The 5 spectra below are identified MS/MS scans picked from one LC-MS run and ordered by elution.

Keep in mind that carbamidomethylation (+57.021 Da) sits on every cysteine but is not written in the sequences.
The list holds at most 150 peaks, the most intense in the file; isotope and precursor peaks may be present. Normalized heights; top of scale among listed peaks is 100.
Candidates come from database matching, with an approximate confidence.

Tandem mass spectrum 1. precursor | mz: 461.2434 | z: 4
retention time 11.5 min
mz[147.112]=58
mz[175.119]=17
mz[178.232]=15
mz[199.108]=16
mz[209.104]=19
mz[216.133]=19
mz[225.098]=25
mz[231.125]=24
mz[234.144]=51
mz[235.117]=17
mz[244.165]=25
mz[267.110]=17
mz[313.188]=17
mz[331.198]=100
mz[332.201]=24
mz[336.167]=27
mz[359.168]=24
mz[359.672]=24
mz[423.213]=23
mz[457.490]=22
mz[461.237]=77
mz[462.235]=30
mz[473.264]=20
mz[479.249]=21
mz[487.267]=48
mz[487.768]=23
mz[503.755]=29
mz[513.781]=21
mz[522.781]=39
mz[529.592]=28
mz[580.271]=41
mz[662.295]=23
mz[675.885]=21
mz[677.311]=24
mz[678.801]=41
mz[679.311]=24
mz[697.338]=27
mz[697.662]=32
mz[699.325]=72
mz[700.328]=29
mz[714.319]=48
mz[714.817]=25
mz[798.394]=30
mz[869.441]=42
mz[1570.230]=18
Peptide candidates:
  KKHEEAIHAVACHPSK [probable]
Matched intensity: 48% | Bonds covered: 7 of 15
Marked peaks: 331.20 is y(3) | 699.33 is y(6) | 147.11 is y(1) | 234.14 is y(2) | 487.27 is b(8)(2+) | 869.44 is y(8) | 522.78 is b(9)(2+) | 798.39 is y(7) | 700.33 is y(6)+i | 503.76 is y(9)(2+) | 336.17 is y(9)(3+) | 332.20 is y(3)+i | 487.77 is b(8)(2+)+i | 513.78 is b(9)-H2O(2+) | 216.13 is y(2)-H2O | 209.10 is HA internal | 313.19 is y(3)-H2O | 267.11 is HE internal

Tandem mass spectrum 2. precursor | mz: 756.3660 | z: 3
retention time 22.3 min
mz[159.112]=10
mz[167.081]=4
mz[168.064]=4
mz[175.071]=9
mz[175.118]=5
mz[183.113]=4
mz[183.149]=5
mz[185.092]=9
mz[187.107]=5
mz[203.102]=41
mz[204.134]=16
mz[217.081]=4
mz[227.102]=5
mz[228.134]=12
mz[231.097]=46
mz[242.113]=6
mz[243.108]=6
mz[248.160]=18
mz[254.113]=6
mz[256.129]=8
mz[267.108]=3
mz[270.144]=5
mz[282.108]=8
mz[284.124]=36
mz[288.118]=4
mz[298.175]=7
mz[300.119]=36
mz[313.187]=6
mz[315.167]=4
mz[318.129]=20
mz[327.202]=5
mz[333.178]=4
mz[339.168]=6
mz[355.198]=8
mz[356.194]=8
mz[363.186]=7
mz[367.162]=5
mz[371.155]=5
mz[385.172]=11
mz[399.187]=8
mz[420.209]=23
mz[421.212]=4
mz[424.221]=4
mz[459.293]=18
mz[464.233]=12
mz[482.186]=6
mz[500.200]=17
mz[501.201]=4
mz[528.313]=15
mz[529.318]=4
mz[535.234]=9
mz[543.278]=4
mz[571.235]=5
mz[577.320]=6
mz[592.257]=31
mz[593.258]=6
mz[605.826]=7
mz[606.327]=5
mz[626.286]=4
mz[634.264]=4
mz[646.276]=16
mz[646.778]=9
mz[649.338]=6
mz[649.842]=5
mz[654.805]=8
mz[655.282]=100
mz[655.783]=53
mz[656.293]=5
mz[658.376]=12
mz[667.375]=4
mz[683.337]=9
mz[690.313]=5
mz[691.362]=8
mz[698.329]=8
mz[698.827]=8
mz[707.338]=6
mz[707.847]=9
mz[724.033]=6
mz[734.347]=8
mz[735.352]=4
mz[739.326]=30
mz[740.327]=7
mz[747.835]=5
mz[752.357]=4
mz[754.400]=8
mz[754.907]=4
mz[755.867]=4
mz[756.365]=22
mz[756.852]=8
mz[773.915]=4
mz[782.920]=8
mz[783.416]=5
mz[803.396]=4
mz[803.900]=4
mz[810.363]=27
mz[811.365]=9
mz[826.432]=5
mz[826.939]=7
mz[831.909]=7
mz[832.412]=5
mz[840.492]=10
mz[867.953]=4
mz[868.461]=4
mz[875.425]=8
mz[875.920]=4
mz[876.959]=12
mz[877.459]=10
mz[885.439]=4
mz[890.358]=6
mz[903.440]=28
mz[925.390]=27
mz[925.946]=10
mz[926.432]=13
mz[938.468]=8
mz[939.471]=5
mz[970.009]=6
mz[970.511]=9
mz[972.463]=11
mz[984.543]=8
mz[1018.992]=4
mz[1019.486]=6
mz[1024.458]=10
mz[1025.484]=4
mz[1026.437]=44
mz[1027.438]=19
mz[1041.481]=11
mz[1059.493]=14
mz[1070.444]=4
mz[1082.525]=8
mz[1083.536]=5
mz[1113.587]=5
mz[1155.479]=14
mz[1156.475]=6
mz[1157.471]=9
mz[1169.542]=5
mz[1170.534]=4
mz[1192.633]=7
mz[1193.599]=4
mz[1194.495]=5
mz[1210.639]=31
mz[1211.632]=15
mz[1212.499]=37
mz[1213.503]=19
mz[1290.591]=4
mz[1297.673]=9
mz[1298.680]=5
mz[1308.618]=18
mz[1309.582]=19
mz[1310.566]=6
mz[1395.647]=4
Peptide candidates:
  TESVTSGPLSPEGSPSKS[Phospho]PSKK [secure]
Matched intensity: 36% | Bonds covered: 12 of 21
Marked peaks: 231.10 is b(2) | 203.10 is a(2) | 284.12 is PEG internal | 300.12 is b(3)-H2O | 1210.64 is y(12)-H3PO4 | 756.37 is prec(3+) | 318.13 is b(3) | 1308.62 is y(12) | 459.29 is y(4) | 528.31 is y(5)-H3PO4 | 1211.63 is y(12)-H3PO4+i | 876.96 is y(18)-H3PO4(2+) | 925.95 is y(18)(2+) | 840.49 is y(8)-H3PO4 | 877.46 is y(18)-H3PO4(2+)+i | 1297.67 is y(13)-H3PO4 | 970.51 is y(20)-H3PO4(2+)+i | 698.33 is y(13)(2+) | 399.19 is b(4)-H2O | 782.92 is y(16)-H3PO4(2+) | 1082.53 is y(10) | 698.83 is y(13)(2+)+i | 654.81 is y(12)(2+) | 875.43 is y(17)(2+) | 938.47 is y(8) | 984.54 is y(10)-H3PO4 | 355.20 is SGPL internal | 831.91 is y(16)(2+) | 826.94 is y(17)-H3PO4(2+)+i | 605.83 is y(12)-H3PO4(2+) | 298.18 is PLS internal | 313.19 is PSK internal | 970.01 is y(20)-H3PO4(2+) | 649.34 is y(13)-H3PO4(2+) | 242.11 is SGP internal | 1019.49 is y(20)(2+)+i | 826.43 is y(17)-H3PO4(2+) | 832.41 is y(16)(2+)+i | 649.84 is y(13)-H3PO4(2+)+i | 606.33 is y(12)-H3PO4(2+)+i | 1113.59 is y(11)-H3PO4 | 939.47 is y(8)+i | 783.42 is y(16)-H3PO4(2+)+i | 1083.54 is y(10)+i | 371.16 is SPEG internal | 1298.68 is y(13)-H3PO4+i | 626.29 is y(5) | 803.40 is y(15)(2+) | 1395.65 is y(13) | 1018.99 is y(20)(2+) | 875.92 is y(17)(2+)+i | 529.32 is y(5)-H3PO4+i | 803.90 is y(15)(2+)+i

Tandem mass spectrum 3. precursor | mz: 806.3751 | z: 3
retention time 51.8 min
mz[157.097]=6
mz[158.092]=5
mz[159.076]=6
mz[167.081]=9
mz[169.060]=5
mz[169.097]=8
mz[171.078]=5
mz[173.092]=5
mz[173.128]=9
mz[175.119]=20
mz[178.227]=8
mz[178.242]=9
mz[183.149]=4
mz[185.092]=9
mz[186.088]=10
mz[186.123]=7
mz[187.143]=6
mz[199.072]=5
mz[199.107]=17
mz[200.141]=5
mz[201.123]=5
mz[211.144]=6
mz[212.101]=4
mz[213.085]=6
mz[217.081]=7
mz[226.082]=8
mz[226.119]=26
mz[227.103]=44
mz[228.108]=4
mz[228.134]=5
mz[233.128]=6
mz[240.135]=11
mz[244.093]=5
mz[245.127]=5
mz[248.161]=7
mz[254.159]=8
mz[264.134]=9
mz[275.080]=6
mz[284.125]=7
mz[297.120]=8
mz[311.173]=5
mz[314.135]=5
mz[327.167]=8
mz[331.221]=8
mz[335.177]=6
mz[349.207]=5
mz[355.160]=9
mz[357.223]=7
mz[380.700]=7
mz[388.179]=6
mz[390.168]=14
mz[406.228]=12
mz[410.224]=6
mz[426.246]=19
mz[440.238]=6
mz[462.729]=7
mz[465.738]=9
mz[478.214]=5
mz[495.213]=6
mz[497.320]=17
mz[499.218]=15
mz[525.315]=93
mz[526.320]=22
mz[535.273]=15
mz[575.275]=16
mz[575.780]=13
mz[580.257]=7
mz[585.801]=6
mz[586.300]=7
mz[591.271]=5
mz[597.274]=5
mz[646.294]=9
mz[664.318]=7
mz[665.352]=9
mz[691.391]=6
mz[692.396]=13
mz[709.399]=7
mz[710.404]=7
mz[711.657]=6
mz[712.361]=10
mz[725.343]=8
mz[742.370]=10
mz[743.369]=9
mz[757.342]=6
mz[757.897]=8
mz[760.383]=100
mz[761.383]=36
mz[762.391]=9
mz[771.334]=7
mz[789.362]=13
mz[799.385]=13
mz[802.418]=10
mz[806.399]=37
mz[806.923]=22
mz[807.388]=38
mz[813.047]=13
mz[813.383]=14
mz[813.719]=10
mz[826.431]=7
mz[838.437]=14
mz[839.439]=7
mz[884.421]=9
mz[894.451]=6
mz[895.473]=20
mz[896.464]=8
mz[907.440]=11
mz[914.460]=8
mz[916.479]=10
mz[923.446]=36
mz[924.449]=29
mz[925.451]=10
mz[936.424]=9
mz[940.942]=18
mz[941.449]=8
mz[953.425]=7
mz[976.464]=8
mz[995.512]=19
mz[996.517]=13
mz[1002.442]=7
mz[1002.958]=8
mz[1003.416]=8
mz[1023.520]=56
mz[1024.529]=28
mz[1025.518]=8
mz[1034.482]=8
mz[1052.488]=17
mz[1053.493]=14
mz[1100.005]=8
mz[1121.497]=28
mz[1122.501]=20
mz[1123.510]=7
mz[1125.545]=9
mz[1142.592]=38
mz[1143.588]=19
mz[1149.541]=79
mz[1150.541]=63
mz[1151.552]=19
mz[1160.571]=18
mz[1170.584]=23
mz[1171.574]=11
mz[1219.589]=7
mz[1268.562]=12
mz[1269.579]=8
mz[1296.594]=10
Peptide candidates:
  RTVS[Phospho]VPSEGQFPEYPQEGTTK [probable]
Matched intensity: 58% | Bonds covered: 11 of 20
Marked peaks: 760.38 is y(7) | 525.32 is b(5)-H3PO4 | 1149.54 is y(10) | 1150.54 is y(10)+i | 1023.52 is b(10)-H3PO4 | 227.10 is PE internal | 761.38 is y(7)+i | 923.45 is y(8) | 924.45 is y(8)+i | 1024.53 is b(10)-H3PO4+i | 1121.50 is b(10) | 226.12 is PQ internal | 1170.58 is b(11)-H3PO4 | 526.32 is b(5)-H3PO4+i | 1122.50 is b(10)+i | 895.47 is b(9)-H3PO4 | 426.25 is b(4)-H3PO4 | 1151.55 is y(10)+2i | 199.11 is PE-CO internal | 1052.49 is y(9) | 575.28 is y(10)(2+) | 535.27 is y(5) | 838.44 is b(8)-H3PO4 | 390.17 is PEY internal | 1053.49 is y(9)+i | 575.78 is y(10)(2+)+i | 789.36 is b(7)-H2O | 1268.56 is b(11) | 406.23 is y(4) | 925.45 is y(8)+2i | 186.09 is GQ internal | 742.37 is y(7)-H2O | 1296.59 is y(11) | 167.08 is PS-H2O internal | 936.42 is b(8) | 355.16 is PQE internal | 185.09 is PS internal | 762.39 is y(7)+2i | 743.37 is y(7)-H2O+i | 173.13 is TV-CO internal | 646.29 is y(6)-NH3 | 1034.48 is y(9)-H2O | 1123.51 is b(10)+2i | 709.40 is b(7)-H3PO4 | 380.70 is y(7)(2+) | 839.44 is b(8)-H3PO4+i | 586.30 is b(11)-H3PO4(2+)+i | 248.16 is y(2) | 217.08 is SE internal | 357.22 is b(3) | 585.80 is b(11)-H3PO4(2+) | 157.10 is PS-CO internal | 159.08 is GT internal | 158.09 is GQ-CO internal | 245.13 is FP internal | 199.07 is SE-H2O internal | 201.12 is TV internal | 314.14 is PSE internal | 349.21 is y(3) | 228.11 is PE internal+i

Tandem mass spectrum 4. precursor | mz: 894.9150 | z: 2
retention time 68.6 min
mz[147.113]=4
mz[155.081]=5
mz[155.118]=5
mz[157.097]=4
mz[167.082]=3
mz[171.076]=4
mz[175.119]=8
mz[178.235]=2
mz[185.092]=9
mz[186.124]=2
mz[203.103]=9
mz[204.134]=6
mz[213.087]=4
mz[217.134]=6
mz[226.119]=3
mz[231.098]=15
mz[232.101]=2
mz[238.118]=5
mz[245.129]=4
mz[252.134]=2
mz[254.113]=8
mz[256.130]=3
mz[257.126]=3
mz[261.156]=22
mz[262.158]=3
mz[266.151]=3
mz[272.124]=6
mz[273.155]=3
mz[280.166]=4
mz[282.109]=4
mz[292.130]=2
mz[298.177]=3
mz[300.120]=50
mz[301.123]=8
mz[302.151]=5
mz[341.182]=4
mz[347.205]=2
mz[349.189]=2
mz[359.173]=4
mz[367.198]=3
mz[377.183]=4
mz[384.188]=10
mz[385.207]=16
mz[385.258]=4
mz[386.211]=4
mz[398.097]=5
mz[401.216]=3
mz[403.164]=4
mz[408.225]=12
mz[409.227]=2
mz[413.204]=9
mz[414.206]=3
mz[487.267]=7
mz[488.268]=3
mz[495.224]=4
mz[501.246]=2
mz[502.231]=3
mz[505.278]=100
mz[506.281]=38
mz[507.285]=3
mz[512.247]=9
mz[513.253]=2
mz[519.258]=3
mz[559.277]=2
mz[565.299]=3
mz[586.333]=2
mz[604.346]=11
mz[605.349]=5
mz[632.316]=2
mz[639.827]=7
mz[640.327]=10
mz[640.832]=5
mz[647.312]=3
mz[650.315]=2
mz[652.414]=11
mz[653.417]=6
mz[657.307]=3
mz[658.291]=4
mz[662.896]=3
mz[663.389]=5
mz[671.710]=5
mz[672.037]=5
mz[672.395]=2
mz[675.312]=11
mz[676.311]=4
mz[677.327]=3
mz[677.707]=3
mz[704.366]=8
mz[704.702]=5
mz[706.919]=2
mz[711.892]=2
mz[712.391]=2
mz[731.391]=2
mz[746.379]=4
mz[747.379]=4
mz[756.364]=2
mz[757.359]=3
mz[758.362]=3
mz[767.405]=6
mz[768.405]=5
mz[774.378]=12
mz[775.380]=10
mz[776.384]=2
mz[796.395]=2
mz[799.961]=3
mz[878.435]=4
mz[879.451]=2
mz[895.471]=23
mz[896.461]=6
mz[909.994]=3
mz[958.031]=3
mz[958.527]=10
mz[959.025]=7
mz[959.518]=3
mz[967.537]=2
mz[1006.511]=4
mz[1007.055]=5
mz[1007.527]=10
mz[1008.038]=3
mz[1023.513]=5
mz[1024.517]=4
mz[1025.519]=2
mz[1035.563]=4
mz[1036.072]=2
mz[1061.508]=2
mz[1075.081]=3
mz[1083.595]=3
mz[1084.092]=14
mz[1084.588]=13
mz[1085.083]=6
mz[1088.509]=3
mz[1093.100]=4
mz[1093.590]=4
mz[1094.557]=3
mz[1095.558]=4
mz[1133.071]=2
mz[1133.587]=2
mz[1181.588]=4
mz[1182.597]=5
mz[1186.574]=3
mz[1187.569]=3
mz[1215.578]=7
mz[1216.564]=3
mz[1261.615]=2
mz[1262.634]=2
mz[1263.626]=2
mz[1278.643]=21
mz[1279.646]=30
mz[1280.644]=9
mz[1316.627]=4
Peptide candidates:
  TES[Phospho]LPSAQQYVPFGGK [secure]
Matched intensity: 56% | Bonds covered: 12 of 15
Marked peaks: 505.28 is y(5) | 300.12 is b(3)-H3PO4 | 506.28 is y(5)+i | 1279.65 is y(12)+i | 261.16 is y(3) | 1278.64 is y(12) | 231.10 is b(2) | 408.23 is y(4) | 604.35 is y(6) | 675.31 is PSAQQY internal | 384.19 is PSAQ internal | 640.33 is y(12)(2+)+i | 413.20 is b(4)-H3PO4 | 512.25 is PSAQQ internal | 1280.64 is y(12)+2i | 185.09 is PS internal | 203.10 is a(2) | 301.12 is b(3)-H3PO4+i | 639.83 is y(12)(2+) | 767.41 is y(7) | 217.13 is PF-CO internal | 204.13 is y(2) | 238.12 is PSA-H2O internal | 605.35 is y(6)+i | 1182.60 is y(11)+i | 768.41 is y(7)+i | 302.15 is PFG internal | 398.10 is b(3) | 640.83 is y(12)(2+)+2i | 1181.59 is y(11) | 213.09 is b(2)-H2O | 280.17 is LPS-H2O internal | 878.44 is y(8)-NH3 | 157.10 is PS-CO internal | 676.31 is PSAQQY internal+i | 245.13 is PF internal | 359.17 is PFGG internal | 147.11 is y(1) | 1095.56 is y(10)+i | 262.16 is y(3)+i | 256.13 is PSA internal | 1187.57 is b(11)-H3PO4+i | 257.13 is QQ internal | 507.29 is y(5)+2i | 167.08 is PS-H2O internal | 414.21 is b(4)-H3PO4+i | 298.18 is LPS internal | 1186.57 is b(11)-H3PO4 | 401.22 is VPFG internal | 1094.56 is y(10) | 519.26 is QQYV internal | 513.25 is PSAQQ internal+i | 186.12 is y(2)-H2O | 1261.62 is y(12)-NH3 | 232.10 is b(2)+i | 292.13 is QY internal | 409.23 is y(4)+i

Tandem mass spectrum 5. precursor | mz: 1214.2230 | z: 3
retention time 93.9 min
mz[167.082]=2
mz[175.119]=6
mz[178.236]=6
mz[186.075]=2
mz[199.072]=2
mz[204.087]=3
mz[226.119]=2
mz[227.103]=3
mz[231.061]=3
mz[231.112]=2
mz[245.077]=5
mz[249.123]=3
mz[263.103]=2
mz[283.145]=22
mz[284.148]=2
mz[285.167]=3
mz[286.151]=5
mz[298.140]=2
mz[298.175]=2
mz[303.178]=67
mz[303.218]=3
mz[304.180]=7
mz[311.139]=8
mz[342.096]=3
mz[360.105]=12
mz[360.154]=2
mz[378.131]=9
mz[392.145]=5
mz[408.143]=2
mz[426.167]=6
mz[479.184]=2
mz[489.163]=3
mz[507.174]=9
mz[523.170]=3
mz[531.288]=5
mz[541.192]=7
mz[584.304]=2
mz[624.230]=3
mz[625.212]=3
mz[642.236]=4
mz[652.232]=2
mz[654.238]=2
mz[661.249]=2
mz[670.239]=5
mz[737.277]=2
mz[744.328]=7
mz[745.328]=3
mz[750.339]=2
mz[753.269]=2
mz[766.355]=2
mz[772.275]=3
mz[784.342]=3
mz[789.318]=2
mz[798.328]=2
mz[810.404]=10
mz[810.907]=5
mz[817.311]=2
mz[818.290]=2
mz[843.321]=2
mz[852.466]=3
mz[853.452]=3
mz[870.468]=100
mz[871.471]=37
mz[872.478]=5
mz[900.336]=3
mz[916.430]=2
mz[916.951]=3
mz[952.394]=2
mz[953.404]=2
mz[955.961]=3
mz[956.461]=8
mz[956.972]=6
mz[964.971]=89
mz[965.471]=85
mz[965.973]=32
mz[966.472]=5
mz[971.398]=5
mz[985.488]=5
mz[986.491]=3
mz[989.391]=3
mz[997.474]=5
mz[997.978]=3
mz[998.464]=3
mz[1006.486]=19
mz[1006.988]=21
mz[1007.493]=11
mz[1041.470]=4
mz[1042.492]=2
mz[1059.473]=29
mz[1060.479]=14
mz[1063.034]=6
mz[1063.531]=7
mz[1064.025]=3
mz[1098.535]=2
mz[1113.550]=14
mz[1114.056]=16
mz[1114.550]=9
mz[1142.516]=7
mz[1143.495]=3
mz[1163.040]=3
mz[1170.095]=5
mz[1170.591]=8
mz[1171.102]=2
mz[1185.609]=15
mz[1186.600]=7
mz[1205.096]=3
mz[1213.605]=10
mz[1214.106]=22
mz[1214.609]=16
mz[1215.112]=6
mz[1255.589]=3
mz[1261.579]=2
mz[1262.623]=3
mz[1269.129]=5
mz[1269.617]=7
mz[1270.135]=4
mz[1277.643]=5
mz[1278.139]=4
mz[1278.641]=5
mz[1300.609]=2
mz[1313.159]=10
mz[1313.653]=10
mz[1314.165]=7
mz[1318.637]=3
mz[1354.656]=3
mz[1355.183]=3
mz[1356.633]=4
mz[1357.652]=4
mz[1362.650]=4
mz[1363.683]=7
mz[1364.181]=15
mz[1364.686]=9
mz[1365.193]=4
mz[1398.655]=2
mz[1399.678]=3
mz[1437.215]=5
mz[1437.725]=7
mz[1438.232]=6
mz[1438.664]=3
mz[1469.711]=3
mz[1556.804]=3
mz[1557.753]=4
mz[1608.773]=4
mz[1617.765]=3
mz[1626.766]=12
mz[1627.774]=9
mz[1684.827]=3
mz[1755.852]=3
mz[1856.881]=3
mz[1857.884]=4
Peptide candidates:
  YFDDEFTAQSITIT[Phospho]PPDRYDSLDPLELDQR [secure]
Matched intensity: 72% | Bonds covered: 14 of 29
Marked peaks: 870.47 is y(7) | 964.97 is y(16)(2+) | 965.47 is y(16)(2+)+i | 303.18 is y(2) | 871.47 is y(7)+i | 965.97 is y(16)(2+)+2i | 283.15 is a(2) | 1006.99 is y(17)-H3PO4(2+)+i | 1006.49 is y(17)-H3PO4(2+) | 1114.06 is y(19)-H3PO4(2+)+i | 1364.18 is y(24)-H3PO4(2+)+i | 1185.61 is y(10) | 1113.55 is y(19)-H3PO4(2+) | 360.11 is DDE internal | 1007.49 is y(17)-H3PO4(2+)+2i | 1313.65 is y(23)-H3PO4(2+)+i | 810.40 is y(13)(2+) | 1313.16 is y(23)-H3PO4(2+) | 507.17 is FDDE internal | 378.13 is FDD internal | 1364.69 is y(24)-H3PO4(2+)+2i | 1114.55 is y(19)-H3PO4(2+)+2i | 956.46 is y(16)-NH3(2+) | 311.14 is b(2) | 1170.59 is y(20)-H3PO4(2+)+i | 1437.73 is y(25)-H3PO4(2+)+i | 744.33 is PPDRYD internal | 541.19 is b(4) | 1314.17 is y(23)-H3PO4(2+)+2i | 1363.68 is y(24)-H3PO4(2+) | 304.18 is y(2)+i | 1063.53 is y(18)-H3PO4(2+)+i | 426.17 is b(3) | 1063.03 is y(18)-H3PO4(2+) | 175.12 is y(1) | 1438.23 is y(25)-H3PO4(2+)+2i | 1170.10 is y(20)-H3PO4(2+) | 966.47 is y(16)(2+)+3i | 1278.64 is y(22)-H3PO4(2+)+2i | 531.29 is y(4) | 286.15 is y(2)-NH3 | 670.24 is b(5) | 392.15 is DEF internal | 872.48 is y(7)+2i | 1277.64 is y(22)-H3PO4(2+) | 245.08 is DE internal | 810.91 is y(13)(2+)+i | 1437.22 is y(25)-H3PO4(2+) | 985.49 is y(8) | 1278.14 is y(22)-H3PO4(2+)+i | 1365.19 is y(24)-H3PO4(2+)+3i | 642.24 is a(5) | 852.47 is y(7)-H2O | 986.49 is y(8)+i | 853.45 is y(7)-NH3 | 231.06 is DD internal | 955.96 is y(16)-H2O(2+) | 1064.03 is y(18)-H3PO4(2+)+2i | 900.34 is b(7)-H2O | 285.17 is y(2)-H2O | 989.39 is b(8) | 249.12 is FT internal | 342.10 is DDE-H2O internal | 745.33 is PPDRYD internal+i | 1171.10 is y(20)-H3PO4(2+)+2i | 817.31 is b(6) | 652.23 is b(5)-H2O | 284.15 is a(2)+i | 263.10 is FD internal | 584.30 is y(10)-H2O(2+) | 231.11 is FT-H2O internal

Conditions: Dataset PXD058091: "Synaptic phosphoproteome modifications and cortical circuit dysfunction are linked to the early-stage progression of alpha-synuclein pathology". Organism of origin: Mus musculus. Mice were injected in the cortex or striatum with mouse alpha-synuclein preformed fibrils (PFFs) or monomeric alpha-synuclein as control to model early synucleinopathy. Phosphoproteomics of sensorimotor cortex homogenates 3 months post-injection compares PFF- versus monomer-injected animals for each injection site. Recorded for this sample: strain: C57; material: sensorimotor cortex homogenate; treatment: alpha-synuclein preformed fibrils; time: 3 months post-injection; extract: phosphopeptide enrichment (PolyMAC). Proteins were subjected to digestion with trypsin. Run on Orbitrap Fusion Lumos, fragmented with HCD.